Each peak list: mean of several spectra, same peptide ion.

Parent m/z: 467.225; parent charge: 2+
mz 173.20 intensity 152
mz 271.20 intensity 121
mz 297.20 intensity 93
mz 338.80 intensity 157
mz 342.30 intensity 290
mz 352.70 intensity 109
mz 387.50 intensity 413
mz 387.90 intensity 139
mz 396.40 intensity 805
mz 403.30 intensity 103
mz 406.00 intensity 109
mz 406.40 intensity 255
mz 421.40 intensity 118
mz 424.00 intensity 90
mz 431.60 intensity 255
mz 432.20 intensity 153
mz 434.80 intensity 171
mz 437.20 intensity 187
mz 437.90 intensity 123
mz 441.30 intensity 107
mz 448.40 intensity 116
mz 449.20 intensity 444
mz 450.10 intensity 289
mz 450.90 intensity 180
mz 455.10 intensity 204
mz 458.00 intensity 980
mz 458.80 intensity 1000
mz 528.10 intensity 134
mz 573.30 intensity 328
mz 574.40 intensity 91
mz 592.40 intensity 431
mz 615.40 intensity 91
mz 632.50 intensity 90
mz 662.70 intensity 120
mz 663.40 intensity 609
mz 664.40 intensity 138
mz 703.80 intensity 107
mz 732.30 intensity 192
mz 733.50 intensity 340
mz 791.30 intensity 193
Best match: AAQAWSDGK
Confidence: confident
Alternative assignments: none
Modified residues: none
Theoretical neutral mass: 932.4352 Da
Intensity explained: 39%
Peak annotations:
b3: 271.20
b4: 342.30
y7²⁺: 396.40
y4: 406.40
p-H2O²⁺: 458.00
y5: 592.40
b6: 615.40
y6: 663.40
y6 13C: 664.40
y7: 791.30

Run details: Organism: Escherichia coli. Fragmentation was carried out by CID. Low-resolution MS/MS; allow 0.5 m/z on fragment masses.